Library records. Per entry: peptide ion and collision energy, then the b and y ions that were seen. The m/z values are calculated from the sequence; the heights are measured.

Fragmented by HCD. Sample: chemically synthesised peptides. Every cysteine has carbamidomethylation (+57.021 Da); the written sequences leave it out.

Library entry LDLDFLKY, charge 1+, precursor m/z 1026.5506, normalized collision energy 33
[
229.118, 509 (b2)
310.176, 789 (y2)
342.202, 290 (b3)
423.260, 220 (y3)
457.229, 999 (b4)
570.329, 240 (y4)
604.298, 859 (b5)
685.356, 80 (y5)
717.382, 180 (b6)
798.440, 150 (y6)
845.477, 30 (b7)
913.467, 40 (y7)
]

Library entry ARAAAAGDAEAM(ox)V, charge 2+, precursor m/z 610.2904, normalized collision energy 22
[
228.146, 10 (b2)
265.122, 440 (y2)
336.159, 240 (y3)
370.220, 40 (b4)
378.193, 10 (b9²⁺)
441.257, 60 (b5)
442.715, 110 (b10²⁺)
465.201, 40 (y4)
478.233, 410 (b11²⁺)
512.294, 80 (b6)
536.238, 30 (y5)
551.751, 999 (b12²⁺)
684.342, 70 (b8)
708.287, 40 (y7)
755.379, 100 (b9)
779.324, 30 (y8)
850.361, 20 (y9)
884.422, 280 (b10)
955.459, 420 (b11)
1102.495, 30 (b12)
]

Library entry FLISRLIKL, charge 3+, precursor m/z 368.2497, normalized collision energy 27
[
132.102, 190 (y1)
260.197, 260 (y2)
261.160, 150 (b2)
365.253, 330 (y6²⁺)
421.795, 999 (y7²⁺)
478.337, 380 (y8²⁺)
642.466, 30 (y5)
729.498, 819 (y6)
842.582, 200 (y7)
]

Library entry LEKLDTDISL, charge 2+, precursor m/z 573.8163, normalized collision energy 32
[
132.102, 480 (y1)
219.134, 999 (y2)
243.134, 110 (b2)
332.218, 20 (y3)
371.229, 70 (b3)
408.211, 120 (b7²⁺)
484.313, 160 (b4)
508.269, 50 (b9²⁺)
599.340, 170 (b5)
700.388, 70 (b6)
815.415, 769 (b7)
904.499, 90 (y8)
928.499, 200 (b8)
1015.531, 70 (b9)
1033.541, 40 (y9)
]

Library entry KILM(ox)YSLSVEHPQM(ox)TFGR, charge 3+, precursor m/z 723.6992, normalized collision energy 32
[
175.119, 333 (y1)
232.140, 83 (y2)
242.186, 208 (b2)
355.270, 166 (b3)
379.209, 166 (y3)
426.705, 624 (y7²⁺)
480.257, 166 (y4)
495.235, 208 (y8²⁺)
559.756, 42 (y9²⁺)
609.290, 83 (y10²⁺)
627.292, 125 (y5)
652.806, 208 (y11²⁺)
659.347, 208 (b11²⁺)
665.369, 83 (b5)
709.348, 208 (y12²⁺)
752.401, 42 (b6)
752.864, 333 (y13²⁺)
755.350, 166 (y6)
834.396, 458 (y14²⁺)
852.403, 999 (y7)
865.485, 83 (b7)
907.914, 166 (y15²⁺)
952.517, 83 (b8)
964.456, 291 (y16²⁺)
989.462, 333 (y8)
1020.998, 42 (y17²⁺)
1051.586, 125 (b9)
1118.505, 166 (y9)
1180.628, 250 (b10)
1217.573, 42 (y10)
1304.605, 83 (y11)
1317.687, 83 (b11)
]

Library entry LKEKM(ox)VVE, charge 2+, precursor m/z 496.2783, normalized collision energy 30
[
148.060, 869 (y1)
242.186, 380 (b2)
247.129, 539 (y2)
323.683, 90 (b5²⁺)
371.229, 160 (b3)
373.217, 689 (b6²⁺)
422.752, 999 (b7²⁺)
439.736, 559 (y7²⁺)
493.233, 90 (y4)
499.324, 70 (b4)
621.328, 100 (y5)
646.359, 110 (b5)
745.428, 669 (b6)
750.370, 599 (y6)
844.496, 320 (b7)
878.465, 170 (y7)
]

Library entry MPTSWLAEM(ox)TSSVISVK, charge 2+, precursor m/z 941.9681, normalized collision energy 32
[
147.113, 549 (y1)
229.101, 310 (b2)
246.181, 250 (y2)
330.148, 679 (b3)
333.213, 999 (y3)
417.180, 400 (b4)
446.297, 619 (y4)
545.366, 170 (y5)
603.260, 320 (b5)
632.398, 260 (y6)
716.344, 400 (b6)
719.430, 270 (y7)
787.381, 190 (b7)
820.477, 300 (y8)
876.448, 160 (y16²⁺)
916.423, 160 (b8)
967.513, 300 (y9)
1063.459, 50 (b9)
1096.555, 490 (y10)
1167.593, 959 (y11)
1280.677, 539 (y12)
1466.756, 190 (y13)
1553.788, 130 (y14)
1654.836, 110 (y15)
]

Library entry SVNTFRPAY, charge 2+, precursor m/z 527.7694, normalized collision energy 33
[
182.081, 90 (y1)
187.108, 250 (b2)
253.118, 10 (y2)
301.151, 40 (b3)
350.171, 110 (y3)
377.698, 10 (y6²⁺)
402.198, 20 (b4)
506.272, 120 (y4)
653.341, 300 (y5)
705.368, 70 (b6)
754.388, 270 (y6)
868.431, 999 (y7)
873.458, 20 (b8)
]

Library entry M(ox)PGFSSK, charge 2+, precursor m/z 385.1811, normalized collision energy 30
[
147.113, 779 (y1)
234.145, 629 (y2)
245.095, 170 (b2)
311.663, 629 (y6²⁺)
321.177, 669 (y3)
468.245, 210 (y4)
525.267, 759 (y5)
622.320, 999 (y6)
]

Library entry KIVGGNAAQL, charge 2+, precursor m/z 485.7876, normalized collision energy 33
[
132.102, 559 (y1)
242.186, 60 (b2)
260.160, 280 (y2)
285.174, 60 (b6²⁺)
320.692, 330 (b7²⁺)
331.198, 30 (y3)
341.255, 220 (b3)
356.211, 70 (b8²⁺)
398.276, 30 (b4)
455.298, 60 (b5)
569.341, 569 (b6)
640.378, 999 (b7)
711.415, 609 (b8)
839.473, 190 (b9)
]